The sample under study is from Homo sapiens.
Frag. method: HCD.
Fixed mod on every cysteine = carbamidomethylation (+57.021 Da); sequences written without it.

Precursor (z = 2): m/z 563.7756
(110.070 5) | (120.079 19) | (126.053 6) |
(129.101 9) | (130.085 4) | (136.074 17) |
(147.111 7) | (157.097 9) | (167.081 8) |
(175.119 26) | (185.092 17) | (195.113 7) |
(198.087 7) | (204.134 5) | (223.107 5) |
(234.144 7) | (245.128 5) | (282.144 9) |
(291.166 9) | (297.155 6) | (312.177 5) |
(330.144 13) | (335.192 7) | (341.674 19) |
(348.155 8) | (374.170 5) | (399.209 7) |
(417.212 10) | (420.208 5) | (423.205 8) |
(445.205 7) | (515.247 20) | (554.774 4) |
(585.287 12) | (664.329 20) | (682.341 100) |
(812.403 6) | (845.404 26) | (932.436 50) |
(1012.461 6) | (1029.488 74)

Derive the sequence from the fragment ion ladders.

Since the precursor at m/z 563.7756 has charge 2+, its neutral mass is 1125.537 Da.

Take water plus a proton (19.018) as the start and read the y series from the C-terminus:
y1 175.119: +156.101 = R
y2 312.177: +137.058 = H
y3 399.209: +87.032 = S
y4 585.287: +186.078 = W
y5 682.341: +97.054 = P
y6 845.404: +163.063 = Y
y7 932.436: +87.032 = S
y8 1029.488: +97.052 = P
What is left from the last y ion to MH+: 97.06 = P

b series from the N-terminal end, starting value H+ (1.007):
b2 195.113: +194.106 = a gap consistent with P + P
b3 282.144: +87.031 = S
b4 445.205: +163.061 = Y

Result: PPSYPWSHR, 1125.536 Da (calculated).

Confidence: confident
Assigned peaks:
110.070,immonium H
136.074,immonium Y
157.097,int PS-28
167.081,int PS-18
175.119,y1
185.092,int PS
195.113,b2
282.144,b3
312.177,y2
330.144,int PSY-18
341.674,y5^2+
348.155,int PSY
399.209,y3
417.212,a4
423.205,y6^2+
445.205,b4
515.247,y8^2+
554.774,precursor-18^2+
585.287,y4
664.329,y5-18
682.341,y5
845.404,y6
932.436,y7
1012.461,y8-17
1029.488,y8